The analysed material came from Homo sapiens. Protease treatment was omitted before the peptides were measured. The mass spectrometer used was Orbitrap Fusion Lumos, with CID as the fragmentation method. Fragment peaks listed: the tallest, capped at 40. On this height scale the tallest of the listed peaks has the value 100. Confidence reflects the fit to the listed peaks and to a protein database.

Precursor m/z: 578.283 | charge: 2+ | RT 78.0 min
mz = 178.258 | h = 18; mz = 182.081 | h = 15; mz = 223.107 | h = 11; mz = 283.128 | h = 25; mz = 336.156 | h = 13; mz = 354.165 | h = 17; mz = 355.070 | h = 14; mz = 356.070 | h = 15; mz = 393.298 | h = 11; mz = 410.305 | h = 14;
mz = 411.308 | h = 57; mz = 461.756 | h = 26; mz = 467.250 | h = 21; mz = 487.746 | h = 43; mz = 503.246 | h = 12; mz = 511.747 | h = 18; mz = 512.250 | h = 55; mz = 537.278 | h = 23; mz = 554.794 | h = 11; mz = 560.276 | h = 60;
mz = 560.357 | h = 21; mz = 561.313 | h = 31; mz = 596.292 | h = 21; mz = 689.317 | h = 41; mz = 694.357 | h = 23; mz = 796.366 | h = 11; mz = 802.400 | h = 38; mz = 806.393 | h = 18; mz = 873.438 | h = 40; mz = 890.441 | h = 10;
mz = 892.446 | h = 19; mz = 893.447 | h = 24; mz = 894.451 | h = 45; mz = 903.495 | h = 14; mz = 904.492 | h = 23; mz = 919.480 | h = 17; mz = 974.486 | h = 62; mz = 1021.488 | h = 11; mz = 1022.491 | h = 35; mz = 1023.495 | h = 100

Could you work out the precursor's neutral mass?
That works out to 1154.551 Da: (m/z − 1.00728) × 2.

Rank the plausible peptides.
M(ox)ALDIEIATY
Conf.: 0.95

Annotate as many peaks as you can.
182.081	y1
283.128	y2
354.165	y3
467.250	y4
596.292	y5
560.276	b5
689.317	b6
802.400	b7
873.438	b8
974.486	b9
336.156	y3-H2O
806.393	y7-H2O
919.480	y8-H2O

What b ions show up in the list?
b5, b6, b7, b8 and b9.